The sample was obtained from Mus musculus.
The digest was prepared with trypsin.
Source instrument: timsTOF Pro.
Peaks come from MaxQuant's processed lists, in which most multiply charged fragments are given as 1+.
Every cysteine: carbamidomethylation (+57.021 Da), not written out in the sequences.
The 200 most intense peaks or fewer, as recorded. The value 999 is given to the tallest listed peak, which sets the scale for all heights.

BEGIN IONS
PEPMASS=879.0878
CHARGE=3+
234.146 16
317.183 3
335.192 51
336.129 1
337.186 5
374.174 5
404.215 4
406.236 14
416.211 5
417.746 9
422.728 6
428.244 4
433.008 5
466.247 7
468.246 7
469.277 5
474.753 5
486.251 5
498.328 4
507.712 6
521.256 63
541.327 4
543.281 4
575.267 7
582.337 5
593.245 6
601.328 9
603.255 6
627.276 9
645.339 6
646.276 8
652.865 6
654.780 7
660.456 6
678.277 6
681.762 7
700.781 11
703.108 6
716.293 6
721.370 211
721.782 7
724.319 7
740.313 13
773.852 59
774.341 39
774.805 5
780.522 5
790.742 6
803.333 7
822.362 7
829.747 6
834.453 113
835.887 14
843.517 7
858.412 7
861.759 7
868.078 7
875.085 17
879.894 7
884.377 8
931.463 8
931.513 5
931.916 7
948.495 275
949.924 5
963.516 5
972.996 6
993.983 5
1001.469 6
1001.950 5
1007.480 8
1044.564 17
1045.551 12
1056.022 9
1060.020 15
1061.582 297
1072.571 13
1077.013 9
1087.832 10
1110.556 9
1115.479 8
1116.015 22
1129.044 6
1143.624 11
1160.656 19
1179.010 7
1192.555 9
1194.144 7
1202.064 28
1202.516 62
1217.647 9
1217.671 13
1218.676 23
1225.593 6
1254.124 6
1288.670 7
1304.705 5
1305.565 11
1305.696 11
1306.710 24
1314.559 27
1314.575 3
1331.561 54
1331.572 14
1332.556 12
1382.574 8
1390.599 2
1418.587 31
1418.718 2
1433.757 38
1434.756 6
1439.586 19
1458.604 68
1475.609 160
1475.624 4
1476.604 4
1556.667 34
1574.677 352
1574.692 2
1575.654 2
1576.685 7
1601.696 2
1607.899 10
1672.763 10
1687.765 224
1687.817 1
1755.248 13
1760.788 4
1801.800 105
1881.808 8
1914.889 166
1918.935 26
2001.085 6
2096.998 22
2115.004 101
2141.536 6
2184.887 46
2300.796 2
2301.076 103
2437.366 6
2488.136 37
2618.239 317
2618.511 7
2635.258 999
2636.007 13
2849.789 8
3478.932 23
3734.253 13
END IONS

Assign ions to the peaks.
mz,ion
234.146,y2+
335.192,y3+
521.256,y5+
721.370,y6+
834.453,y7+
948.495,y8+
474.753,y8++
1061.582,y9+
1160.656,y10+
1217.671,y11+
1304.705,y12+
652.865,y12++
1433.757,y13+
1110.556,y19++
1202.516,b10+
1331.561,b11+
1418.587,b12+
1475.609,b13+
1574.677,b14+
1687.765,b15+
1801.800,b16+
1914.889,b17+
2115.004,b18+
2301.076,b20+
317.183,y3-H2O+
931.463,y8-NH3+
1044.564,y9-NH3+
1143.624,y10-NH3+
593.245,b10-NH3++
1556.667,b14-H2O+
2096.998,b18-H2O+
1192.555,b21-H2O++
1390.599,a12+
2635.258,parent+
374.174,internal EMI
543.281,internal NLK[Lactyl]D
1332.556,b11+ isotope
1434.756,y13+ isotope
1476.604,b13+ isotope

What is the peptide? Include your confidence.
EGNDLYHEMIESGVINLK[Lactyl]DATSK, probability 90%

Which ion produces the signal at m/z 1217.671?
mz=1217.671; ion=y11+; description=the last 11 residues (GVINLKDATSK), charge 1+